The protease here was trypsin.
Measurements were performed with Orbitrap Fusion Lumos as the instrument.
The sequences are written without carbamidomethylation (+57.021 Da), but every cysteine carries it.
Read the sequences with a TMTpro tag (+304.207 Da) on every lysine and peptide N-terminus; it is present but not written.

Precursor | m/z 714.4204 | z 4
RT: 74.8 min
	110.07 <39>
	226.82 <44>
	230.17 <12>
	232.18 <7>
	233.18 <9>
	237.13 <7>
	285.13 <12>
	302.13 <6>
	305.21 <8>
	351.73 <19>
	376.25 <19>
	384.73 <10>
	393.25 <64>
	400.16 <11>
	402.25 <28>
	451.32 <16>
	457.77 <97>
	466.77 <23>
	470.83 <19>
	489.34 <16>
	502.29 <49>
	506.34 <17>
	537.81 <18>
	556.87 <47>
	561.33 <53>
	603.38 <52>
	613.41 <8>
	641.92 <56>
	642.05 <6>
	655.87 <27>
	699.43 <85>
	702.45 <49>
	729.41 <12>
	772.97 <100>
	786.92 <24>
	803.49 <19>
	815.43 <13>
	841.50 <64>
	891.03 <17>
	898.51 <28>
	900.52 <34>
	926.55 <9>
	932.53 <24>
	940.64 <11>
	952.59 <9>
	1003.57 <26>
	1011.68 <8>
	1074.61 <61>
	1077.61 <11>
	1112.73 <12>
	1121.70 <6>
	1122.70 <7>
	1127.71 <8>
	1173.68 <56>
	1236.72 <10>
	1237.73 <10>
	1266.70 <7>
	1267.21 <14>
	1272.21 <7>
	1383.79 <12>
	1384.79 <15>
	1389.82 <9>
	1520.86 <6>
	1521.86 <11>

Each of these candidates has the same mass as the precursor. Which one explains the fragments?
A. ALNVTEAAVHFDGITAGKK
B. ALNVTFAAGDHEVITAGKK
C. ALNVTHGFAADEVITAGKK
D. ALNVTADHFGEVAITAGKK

A = ALNVTEAAVHFDGITAGKK. Looking at matched b and y ions, we get 28 for A, 14 for B, 14 for C and 14 for D.

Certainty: high, 99%
What each peak is:
- 451.32: y_1
- 940.64: y_3
- 470.83: y_3(2+)
- 1011.68: y_4
- 506.34: y_4(2+)
- 1112.73: y_5
- 556.87: y_5(2+)
- 613.41: y_6(2+)
- 641.92: y_7(2+)
- 699.43: y_8(2+)
- 772.97: y_9(2+)
- 841.50: y_10(2+)
- 561.33: y_10(3+)
- 891.03: y_11(2+)
- 926.55: y_12(2+)
- 376.25: b_1
- 489.34: b_2
- 603.38: b_3
- 702.45: b_4
- 803.49: b_5
- 932.53: b_6
- 1003.57: b_7
- 1074.61: b_8
- 1173.68: b_9
- 655.87: b_10(2+)
- 729.41: b_11(2+)
- 786.92: b_12(2+)
- 815.43: b_13(2+)
- 237.13: internal VH
- 285.13: internal HF
- 302.13: internal TEA
- 400.16: internal HFD
- 110.07: immonium H
- 305.21: tag ion